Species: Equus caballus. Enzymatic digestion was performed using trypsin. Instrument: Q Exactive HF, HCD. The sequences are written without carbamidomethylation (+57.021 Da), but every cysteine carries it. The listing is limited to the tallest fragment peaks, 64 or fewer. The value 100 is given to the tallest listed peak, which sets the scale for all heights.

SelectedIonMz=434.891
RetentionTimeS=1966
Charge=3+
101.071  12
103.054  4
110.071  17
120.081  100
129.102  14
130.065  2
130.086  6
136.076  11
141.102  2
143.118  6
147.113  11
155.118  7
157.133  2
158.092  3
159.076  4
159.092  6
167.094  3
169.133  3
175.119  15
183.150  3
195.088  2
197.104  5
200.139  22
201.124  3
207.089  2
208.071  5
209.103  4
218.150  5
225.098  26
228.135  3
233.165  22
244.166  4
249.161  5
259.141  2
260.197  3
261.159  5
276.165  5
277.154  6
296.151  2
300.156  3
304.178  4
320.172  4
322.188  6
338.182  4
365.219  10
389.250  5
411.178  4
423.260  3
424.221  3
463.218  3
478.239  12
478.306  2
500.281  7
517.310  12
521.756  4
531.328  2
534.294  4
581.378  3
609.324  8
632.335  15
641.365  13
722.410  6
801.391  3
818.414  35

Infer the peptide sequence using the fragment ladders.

At charge 3+, a precursor m/z of 434.891 gives a neutral mass of 1301.651 Da.

Beginning at water plus a proton (19.018), read the y ions from the C-terminus:
y1 175.119: +156.101 = R
y2 276.165: +101.046 = T
y3 389.250: +113.085 = L/I
y4 517.310: +128.060 = Q
y5 632.335: +115.025 = D
y6 818.414: +186.079 = W
Taking the last y ion from MH+ leaves 484.24 = residues left unassigned

Result: [484.24]WDQLTR, incomplete where a mass is shown. Any L could be I.

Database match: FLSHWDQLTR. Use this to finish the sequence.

FLSH weighs 484.243, for the gap of 484.24.
Calculated mass 1301.652 Da; observed 1301.651 Da.

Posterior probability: 0.99
What each peak is: Imm-F at 120.08 | y6 at 818.41 | int(SH) at 225.10 | a2 at 233.17 | Imm-H at 110.07 | y5 at 632.34 | y1 at 175.12 | Imm-Q at 101.07 | y7^2+ at 478.24 | y4 at 517.31 | y4-17 at 500.28 | Imm-W at 159.09 | y2 at 276.17 | int(SH-28) at 197.10 | y3 at 389.25 | b2 at 261.16 | y8^2+ at 521.76 | int(LSH-18) at 320.17 | int(LSH) at 338.18 | int(SHW) at 411.18 | y6-17 at 801.39 | int(LS) at 201.12 | y1-17 at 158.09 | int(SH-18) at 207.09 | y2-17 at 259.14